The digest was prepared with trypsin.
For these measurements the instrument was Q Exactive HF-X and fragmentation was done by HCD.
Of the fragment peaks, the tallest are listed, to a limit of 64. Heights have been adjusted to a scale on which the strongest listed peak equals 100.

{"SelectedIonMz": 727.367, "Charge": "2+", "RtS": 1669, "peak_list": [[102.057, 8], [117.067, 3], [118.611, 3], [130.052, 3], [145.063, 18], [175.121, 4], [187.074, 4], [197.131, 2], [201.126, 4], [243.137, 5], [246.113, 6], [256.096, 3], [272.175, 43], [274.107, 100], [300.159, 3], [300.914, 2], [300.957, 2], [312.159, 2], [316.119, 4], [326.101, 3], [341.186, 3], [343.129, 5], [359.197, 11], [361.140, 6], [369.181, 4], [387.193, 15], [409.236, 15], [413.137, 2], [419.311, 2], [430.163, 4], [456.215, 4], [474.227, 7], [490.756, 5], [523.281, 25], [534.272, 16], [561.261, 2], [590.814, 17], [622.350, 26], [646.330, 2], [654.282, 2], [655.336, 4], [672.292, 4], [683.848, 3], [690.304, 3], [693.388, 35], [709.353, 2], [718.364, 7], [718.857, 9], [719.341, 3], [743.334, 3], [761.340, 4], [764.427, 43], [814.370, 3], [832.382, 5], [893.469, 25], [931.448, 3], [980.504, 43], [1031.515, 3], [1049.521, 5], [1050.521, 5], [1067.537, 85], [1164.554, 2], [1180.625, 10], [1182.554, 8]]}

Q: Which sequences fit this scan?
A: SGEISSEAAVNHPR (0.99)

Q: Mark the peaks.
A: 102.057 [immonium E], 117.067 [a2], 145.063 [b2], 175.121 [y1], 187.074 [int. GE], 201.126 [int. IS], 243.137 [int. EI], 246.113 [a3], 256.096 [b3-H2O], 272.175 [y2], 274.107 [b3], 300.159 [int. GEI], 359.197 [a4], 369.181 [b4-H2O], 387.193 [b4], 409.236 [y3], 456.215 [b5-H2O], 474.227 [b5], 490.756 [y9++], 523.281 [y4], 534.272 [y10++], 561.261 [b6], 590.814 [y11++], 622.350 [y5], 646.330 [y12-H2O++], 655.336 [y12++], 672.292 [b7-H2O], 683.848 [y13++], 690.304 [b7], 693.388 [y6], 718.364 [precursor-H2O++], 718.857 [precursor-NH3++], 743.334 [b8-H2O], 761.340 [b8], 764.427 [y7], 814.370 [b9-H2O], 832.382 [b9], 893.469 [y8], 931.448 [b10], 980.504 [y9], 1049.521 [y10-H2O], 1050.521 [y10-H2O isotope], 1067.537 [y10], 1164.554 [b12-H2O], 1180.625 [y11], 1182.554 [b12]

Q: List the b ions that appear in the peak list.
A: b2, b3, b4, b5, b6, b7, b8, b9, b10 and b12.

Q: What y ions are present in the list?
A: y1, y2, y3, y4, y5, y6, y7, y8, y9, y10, y11, y12 and y13.

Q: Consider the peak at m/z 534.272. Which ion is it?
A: For m/z 534.272, the assignment is y10++: the last 10 residues (SSEAAVNHPR), charge 2+.